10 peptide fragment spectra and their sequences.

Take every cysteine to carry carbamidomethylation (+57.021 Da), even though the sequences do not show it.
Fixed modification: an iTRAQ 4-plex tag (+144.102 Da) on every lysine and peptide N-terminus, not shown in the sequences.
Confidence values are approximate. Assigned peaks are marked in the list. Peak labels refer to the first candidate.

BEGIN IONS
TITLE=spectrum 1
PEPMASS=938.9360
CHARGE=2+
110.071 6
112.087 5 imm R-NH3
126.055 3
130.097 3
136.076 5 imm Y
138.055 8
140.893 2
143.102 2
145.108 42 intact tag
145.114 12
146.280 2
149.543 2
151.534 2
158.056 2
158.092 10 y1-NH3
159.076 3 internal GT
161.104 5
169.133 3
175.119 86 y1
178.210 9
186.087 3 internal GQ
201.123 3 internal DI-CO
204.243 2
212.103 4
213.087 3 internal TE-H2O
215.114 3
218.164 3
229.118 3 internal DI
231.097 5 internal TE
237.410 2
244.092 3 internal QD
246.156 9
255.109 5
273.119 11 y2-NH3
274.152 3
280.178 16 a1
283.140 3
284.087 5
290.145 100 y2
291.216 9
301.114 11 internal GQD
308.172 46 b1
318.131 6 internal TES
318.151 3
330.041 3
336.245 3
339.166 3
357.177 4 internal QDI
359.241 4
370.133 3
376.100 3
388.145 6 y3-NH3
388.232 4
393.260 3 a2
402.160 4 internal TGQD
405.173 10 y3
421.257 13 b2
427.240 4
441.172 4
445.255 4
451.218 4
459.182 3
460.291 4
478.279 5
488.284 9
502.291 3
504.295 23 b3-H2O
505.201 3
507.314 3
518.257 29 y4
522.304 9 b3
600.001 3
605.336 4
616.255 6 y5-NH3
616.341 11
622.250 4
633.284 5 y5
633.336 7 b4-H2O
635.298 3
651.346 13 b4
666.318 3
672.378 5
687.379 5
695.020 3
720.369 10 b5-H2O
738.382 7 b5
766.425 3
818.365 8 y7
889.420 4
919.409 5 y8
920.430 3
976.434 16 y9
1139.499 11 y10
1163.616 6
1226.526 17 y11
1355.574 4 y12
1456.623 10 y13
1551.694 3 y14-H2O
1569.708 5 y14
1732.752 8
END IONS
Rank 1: YLTESYGTGQDIDDR
Confidence in the match: confident, 99%
Close rivals: -
Bonds covered: 13 of 14 | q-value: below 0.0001 | Protein match: Unconventional myosin-VI (Myo6, Q64331) | Taxon: Mus musculus | Stretches of unproven order: G9-Q10

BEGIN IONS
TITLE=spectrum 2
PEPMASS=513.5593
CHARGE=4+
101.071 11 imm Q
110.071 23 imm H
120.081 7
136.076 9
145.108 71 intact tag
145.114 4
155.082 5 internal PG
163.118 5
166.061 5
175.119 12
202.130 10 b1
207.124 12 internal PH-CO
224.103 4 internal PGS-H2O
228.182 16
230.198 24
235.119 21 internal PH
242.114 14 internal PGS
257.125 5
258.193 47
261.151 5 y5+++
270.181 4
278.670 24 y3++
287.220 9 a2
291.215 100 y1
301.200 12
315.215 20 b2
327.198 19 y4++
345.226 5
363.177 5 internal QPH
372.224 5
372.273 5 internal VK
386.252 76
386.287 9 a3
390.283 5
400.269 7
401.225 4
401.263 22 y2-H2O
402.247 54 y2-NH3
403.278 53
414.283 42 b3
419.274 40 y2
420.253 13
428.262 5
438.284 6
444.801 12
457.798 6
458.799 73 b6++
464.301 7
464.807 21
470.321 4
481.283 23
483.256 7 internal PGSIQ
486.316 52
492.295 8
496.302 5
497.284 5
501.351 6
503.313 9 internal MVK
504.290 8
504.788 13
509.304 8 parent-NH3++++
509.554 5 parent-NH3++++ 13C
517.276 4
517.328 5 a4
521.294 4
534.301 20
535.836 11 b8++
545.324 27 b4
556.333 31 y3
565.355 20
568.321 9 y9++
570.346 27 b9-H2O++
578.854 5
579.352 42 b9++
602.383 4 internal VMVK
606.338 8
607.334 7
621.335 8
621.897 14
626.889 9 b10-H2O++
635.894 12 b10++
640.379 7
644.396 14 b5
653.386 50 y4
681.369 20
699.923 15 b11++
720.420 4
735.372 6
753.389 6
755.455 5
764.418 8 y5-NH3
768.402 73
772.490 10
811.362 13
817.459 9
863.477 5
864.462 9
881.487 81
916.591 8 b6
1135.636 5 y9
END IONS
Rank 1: GLVMVKPGSIQPHQK
Confidence in the match: confident, 99%
Close rivals: -
Bonds covered: 13 of 14 | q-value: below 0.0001 | Protein match: Elongation factor Tu, mitochondrial (Tufm, Q8BFR5) | Taxon: Mus musculus | Stretches of unproven order: P7-G8

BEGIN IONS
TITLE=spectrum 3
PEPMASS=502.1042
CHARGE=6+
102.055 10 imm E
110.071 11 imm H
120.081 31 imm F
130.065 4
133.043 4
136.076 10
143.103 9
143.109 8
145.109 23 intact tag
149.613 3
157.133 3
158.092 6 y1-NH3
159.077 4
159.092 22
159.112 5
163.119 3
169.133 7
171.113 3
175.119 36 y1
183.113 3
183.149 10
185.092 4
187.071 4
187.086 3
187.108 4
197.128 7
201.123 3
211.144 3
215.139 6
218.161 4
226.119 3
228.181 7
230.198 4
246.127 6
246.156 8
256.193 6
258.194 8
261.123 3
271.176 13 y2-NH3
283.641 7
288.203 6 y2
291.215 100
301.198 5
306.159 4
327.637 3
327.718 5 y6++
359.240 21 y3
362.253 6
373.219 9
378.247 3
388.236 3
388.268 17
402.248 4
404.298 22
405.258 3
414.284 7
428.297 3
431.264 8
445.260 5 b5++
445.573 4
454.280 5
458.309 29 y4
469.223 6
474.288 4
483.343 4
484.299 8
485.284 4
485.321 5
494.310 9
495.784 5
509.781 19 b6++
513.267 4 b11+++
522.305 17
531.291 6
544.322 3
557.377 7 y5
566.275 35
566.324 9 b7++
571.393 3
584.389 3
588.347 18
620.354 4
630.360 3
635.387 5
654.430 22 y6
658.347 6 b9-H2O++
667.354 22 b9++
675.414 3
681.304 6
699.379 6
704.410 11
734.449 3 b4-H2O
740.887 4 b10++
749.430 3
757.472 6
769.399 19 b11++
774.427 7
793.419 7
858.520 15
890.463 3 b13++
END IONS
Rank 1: KTFSHELSDFGLESTTGEVPVVAIR
Confidence in the match: confident, 98%
Close rivals: -
Bonds covered: 13 of 24 | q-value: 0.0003 | Protein match: Protein disulfide-isomerase A3 (Pdia3, P27773) | Taxon: Mus musculus | Stretches of unproven order: K1-H5, S8-D9, L12-E13, S14-V19

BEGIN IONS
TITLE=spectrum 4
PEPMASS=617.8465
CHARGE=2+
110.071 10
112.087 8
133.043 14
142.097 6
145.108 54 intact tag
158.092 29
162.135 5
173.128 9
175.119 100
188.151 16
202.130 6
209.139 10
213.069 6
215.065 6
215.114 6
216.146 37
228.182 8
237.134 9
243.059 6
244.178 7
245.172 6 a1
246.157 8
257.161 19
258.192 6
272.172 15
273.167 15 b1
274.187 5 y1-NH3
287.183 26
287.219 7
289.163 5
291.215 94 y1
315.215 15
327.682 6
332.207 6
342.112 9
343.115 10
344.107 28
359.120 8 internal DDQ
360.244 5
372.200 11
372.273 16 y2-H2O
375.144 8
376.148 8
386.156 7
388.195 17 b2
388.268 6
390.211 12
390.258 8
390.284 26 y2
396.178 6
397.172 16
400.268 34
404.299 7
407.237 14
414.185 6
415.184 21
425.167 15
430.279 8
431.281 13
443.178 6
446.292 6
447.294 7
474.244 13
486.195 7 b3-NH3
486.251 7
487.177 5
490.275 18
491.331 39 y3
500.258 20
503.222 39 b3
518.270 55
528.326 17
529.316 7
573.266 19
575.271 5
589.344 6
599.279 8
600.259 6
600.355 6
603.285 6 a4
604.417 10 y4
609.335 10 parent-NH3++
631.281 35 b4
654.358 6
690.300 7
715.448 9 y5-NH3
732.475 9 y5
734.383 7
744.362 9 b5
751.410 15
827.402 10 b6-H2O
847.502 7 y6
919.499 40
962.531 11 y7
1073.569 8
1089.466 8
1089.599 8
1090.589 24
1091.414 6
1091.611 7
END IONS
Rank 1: QDDQITVK
Confidence in the match: confident, 99%
Close rivals: -
Bonds covered: 7 of 7 | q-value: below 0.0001 | Protein match: SPATA31 subfamily H member 1 (Spata31h1, A0A1W2P6U8) | Taxon: Mus musculus | Stretches of unproven order: none

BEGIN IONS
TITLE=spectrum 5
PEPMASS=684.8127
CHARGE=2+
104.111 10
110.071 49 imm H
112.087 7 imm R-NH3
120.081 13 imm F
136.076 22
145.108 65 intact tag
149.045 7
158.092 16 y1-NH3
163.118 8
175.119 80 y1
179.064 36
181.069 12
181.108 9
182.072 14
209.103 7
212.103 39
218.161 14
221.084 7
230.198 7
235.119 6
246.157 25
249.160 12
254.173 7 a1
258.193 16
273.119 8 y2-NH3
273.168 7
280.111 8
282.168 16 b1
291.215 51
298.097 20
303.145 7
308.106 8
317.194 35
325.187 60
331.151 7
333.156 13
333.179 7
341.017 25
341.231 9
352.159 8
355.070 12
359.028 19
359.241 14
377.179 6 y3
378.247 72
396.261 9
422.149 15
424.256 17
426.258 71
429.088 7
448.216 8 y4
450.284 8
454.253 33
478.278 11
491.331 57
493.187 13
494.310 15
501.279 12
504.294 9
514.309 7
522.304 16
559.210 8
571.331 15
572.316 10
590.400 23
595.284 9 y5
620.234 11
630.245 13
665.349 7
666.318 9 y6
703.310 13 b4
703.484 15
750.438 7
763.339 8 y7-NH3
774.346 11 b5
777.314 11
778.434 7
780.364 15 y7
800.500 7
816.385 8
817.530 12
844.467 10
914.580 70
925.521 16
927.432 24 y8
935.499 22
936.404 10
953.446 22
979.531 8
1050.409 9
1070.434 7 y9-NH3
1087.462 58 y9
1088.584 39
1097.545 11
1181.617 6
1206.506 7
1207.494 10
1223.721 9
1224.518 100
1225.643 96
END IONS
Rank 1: HCFNAFASDR
Confidence in the match: confident, 99%
Close rivals: -
Bonds covered: 8 of 9 | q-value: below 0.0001 | Stretches of unproven order: S8-D9

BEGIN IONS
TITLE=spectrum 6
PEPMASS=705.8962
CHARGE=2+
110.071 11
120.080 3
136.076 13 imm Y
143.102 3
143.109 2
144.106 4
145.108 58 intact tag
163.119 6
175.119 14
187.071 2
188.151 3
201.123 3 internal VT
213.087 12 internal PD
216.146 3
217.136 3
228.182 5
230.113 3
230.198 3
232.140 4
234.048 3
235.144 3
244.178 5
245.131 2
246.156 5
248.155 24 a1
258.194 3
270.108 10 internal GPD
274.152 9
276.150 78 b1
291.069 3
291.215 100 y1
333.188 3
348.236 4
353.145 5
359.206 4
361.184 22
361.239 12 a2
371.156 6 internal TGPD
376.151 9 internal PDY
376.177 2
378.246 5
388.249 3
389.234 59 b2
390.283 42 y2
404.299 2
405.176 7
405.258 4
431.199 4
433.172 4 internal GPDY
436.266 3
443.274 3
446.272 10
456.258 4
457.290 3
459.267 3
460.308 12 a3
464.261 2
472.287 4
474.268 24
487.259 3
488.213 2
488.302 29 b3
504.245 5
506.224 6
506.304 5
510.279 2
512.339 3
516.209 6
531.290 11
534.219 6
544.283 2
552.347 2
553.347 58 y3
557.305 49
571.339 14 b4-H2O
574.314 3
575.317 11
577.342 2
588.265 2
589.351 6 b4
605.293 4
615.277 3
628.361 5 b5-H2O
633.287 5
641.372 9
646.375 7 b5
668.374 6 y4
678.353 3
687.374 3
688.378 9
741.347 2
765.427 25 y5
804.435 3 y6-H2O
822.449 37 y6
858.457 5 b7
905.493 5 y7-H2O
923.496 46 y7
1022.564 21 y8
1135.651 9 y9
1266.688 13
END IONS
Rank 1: MIVTGPDYVK
Confidence in the match: confident, 99%
Close rivals: -
Bonds covered: 9 of 9 | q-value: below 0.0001 | Protein match: Sperm microtubule inner protein 2 (Spmip2, A0A0G2JEB7) | Taxon: Mus musculus | Stretches of unproven order: none

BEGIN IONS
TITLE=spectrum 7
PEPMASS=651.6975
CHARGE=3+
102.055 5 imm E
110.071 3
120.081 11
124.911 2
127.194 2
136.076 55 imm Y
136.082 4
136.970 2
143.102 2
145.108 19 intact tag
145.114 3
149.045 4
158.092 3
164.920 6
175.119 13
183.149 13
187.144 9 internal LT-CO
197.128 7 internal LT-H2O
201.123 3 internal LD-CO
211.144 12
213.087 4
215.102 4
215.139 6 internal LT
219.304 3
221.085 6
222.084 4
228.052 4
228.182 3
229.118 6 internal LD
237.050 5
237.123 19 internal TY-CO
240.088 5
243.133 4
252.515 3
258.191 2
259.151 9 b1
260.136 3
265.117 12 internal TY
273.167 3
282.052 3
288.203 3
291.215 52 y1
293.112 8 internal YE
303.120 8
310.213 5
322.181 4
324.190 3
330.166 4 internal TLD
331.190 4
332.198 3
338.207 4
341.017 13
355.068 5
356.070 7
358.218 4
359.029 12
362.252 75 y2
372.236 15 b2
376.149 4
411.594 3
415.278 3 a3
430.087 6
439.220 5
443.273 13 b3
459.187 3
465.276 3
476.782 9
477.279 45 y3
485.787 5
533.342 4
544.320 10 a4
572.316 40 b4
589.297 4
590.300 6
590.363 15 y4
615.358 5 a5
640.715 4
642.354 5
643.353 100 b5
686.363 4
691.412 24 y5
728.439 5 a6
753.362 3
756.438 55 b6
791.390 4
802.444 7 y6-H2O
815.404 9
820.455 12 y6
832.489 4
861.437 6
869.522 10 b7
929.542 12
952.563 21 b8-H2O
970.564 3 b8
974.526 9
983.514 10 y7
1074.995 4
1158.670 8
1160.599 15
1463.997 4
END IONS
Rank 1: NLAEALLTYETLDAK
Confidence in the match: confident, 99%
Close rivals: -
Bonds covered: 14 of 14 | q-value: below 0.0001 | Protein match: ATP-dependent zinc metalloprotease YME1L1 (Yme1l1, O88967) | Taxon: Mus musculus | Stretches of unproven order: none

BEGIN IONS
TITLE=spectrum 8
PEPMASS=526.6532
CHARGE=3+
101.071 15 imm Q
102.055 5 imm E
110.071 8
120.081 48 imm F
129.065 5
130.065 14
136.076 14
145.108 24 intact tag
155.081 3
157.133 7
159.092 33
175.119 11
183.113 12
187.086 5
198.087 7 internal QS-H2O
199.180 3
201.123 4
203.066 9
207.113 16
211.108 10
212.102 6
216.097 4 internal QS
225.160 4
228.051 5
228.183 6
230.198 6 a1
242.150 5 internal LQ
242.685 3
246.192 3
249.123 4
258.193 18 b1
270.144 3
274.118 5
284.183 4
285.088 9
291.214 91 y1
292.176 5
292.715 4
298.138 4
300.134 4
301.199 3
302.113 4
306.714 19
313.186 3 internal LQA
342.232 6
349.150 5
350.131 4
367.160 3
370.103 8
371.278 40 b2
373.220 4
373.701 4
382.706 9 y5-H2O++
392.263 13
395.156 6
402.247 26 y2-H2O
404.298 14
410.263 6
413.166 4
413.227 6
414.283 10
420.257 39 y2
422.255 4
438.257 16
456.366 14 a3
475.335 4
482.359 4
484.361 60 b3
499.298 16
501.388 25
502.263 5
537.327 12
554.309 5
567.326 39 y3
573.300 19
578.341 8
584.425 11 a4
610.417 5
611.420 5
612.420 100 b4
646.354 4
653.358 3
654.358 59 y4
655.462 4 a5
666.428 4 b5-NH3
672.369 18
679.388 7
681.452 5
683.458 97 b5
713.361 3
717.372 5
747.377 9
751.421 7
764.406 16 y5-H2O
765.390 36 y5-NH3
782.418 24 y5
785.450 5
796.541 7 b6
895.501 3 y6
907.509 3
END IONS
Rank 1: LLLQAIQSFEK
Confidence in the match: confident, 99%
Close rivals: -
Bonds covered: 10 of 10 | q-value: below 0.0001 | Protein match: Inhibitor of nuclear factor kappa-B kinase subunit beta (Ikbkb, O88351) | Taxon: Mus musculus | Stretches of unproven order: none

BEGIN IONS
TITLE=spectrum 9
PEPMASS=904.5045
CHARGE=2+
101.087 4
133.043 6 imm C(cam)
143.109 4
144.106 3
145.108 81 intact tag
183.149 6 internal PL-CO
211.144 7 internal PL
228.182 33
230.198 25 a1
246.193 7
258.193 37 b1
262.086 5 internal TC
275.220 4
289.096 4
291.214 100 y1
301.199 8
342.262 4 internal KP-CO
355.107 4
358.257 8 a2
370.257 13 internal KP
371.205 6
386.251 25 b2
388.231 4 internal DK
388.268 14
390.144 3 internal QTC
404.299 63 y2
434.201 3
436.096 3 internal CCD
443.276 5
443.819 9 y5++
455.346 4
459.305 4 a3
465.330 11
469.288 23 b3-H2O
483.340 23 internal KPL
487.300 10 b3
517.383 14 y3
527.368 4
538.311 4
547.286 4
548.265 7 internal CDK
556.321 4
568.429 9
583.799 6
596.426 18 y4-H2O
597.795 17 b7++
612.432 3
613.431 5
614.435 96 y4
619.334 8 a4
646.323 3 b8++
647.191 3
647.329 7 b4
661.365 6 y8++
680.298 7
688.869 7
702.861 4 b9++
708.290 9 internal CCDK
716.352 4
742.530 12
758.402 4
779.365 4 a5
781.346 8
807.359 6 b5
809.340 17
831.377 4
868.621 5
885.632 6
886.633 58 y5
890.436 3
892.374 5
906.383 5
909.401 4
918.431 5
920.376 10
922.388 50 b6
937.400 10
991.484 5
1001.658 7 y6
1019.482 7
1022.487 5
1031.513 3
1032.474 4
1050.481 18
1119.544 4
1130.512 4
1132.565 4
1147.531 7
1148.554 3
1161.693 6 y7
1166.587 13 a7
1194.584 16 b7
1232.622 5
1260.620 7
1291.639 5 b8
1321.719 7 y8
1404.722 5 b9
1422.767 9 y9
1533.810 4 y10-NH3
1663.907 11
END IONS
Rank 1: LQTCCDKPLLK
Confidence in the match: probable, 90%
Close rivals: -
Bonds covered: 10 of 10 | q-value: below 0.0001 | Protein match: Albumin (Alb, P07724) | Taxon: Mus musculus | Stretches of unproven order: none

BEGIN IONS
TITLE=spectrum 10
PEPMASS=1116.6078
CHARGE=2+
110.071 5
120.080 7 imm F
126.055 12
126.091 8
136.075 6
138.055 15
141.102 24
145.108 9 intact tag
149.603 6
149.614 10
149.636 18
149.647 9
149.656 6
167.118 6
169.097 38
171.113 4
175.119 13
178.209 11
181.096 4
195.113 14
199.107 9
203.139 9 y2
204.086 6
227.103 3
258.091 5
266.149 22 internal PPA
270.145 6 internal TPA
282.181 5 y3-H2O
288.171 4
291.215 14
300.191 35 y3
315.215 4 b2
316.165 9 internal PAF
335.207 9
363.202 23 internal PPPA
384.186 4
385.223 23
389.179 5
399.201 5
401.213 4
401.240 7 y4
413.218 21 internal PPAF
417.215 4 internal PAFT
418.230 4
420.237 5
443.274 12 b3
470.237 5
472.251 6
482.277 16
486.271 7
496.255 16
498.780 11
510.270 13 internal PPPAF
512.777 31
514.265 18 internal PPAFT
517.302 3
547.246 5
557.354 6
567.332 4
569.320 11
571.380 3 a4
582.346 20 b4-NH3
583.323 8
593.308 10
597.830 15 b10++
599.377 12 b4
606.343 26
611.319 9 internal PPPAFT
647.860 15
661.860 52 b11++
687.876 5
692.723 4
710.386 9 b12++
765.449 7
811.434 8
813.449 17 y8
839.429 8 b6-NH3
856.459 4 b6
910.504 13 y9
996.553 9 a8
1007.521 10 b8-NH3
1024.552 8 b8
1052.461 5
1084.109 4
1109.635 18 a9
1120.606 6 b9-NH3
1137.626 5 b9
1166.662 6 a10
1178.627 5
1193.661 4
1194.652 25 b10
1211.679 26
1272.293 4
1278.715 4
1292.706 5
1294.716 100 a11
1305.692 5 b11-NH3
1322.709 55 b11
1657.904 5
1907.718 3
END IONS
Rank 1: GLQRPCPAIGQPPPAFTPAL
Confidence in the match: confident, 99%
Close rivals: -
Bonds covered: 12 of 19 | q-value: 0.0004 | Protein match: Tektin bundle-interacting protein 1 (Tektip1, A6H6Q4) | Taxon: Mus musculus | Stretches of unproven order: G1-L2, P5-C6, P7-A8, P13-F16, A19-L20

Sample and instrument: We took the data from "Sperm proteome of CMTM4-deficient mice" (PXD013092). Taxon: Mus musculus. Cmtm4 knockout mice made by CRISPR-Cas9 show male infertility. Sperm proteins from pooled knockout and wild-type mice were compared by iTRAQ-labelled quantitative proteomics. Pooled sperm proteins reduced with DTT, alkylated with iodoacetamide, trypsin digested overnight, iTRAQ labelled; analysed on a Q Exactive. Recorded for this sample: material: sperm; itraq mix: Cmtm4 knockout and wild type. Proteins were subjected to digestion with trypsin. Spectra were acquired on Q Exactive.